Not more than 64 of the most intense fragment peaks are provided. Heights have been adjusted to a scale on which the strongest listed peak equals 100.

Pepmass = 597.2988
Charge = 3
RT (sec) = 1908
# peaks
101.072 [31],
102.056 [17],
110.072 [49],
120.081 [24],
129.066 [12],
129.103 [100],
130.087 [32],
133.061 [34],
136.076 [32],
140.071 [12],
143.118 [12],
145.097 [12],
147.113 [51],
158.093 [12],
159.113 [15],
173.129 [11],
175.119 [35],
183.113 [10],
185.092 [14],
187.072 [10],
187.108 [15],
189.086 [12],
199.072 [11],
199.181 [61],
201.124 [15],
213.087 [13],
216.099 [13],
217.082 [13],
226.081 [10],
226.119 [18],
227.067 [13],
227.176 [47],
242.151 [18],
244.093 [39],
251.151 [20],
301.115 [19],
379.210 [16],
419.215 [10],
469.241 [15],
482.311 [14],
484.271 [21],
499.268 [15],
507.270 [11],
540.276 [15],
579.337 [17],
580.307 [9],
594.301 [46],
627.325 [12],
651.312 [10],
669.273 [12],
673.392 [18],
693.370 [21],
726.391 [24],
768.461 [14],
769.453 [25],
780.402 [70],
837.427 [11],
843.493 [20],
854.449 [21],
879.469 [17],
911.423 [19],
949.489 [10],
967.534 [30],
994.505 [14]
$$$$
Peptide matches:
1. KNPEAQQDVSVSQGFR, probability 99%
PTMs: none
Theoretical neutral mass: 1788.8755 Da
Intensity explained: 28%
Protein: Alkylglycerol monooxygenase (AGMO, Q6ZNB7)
Protein's organism: Homo sapiens
Observed mass: 1788.875 Da
Order taken from the database: K1-E4, G14-F15
Ion assignments: y(1) (175.119), y(3) (379.210), y(4) (507.270), y(5) (594.301), y(6) (693.370), y(7) (780.402), y(8) (879.469), y(9) (994.505), b(4) (469.241), b(5) (540.276), b(8) (911.423), y(1)-NH3 (158.093), b(2)-NH3 (226.119), b(6)-NH3 (651.312), immonium Q (101.072), immonium E (102.056), immonium F (120.081)

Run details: Derived from Homo sapiens. The sample: material: liver tissue; method: LC-MS/MS, Q Exactive HF. For digestion, trypsin was used. Precursors were fragmented using HCD.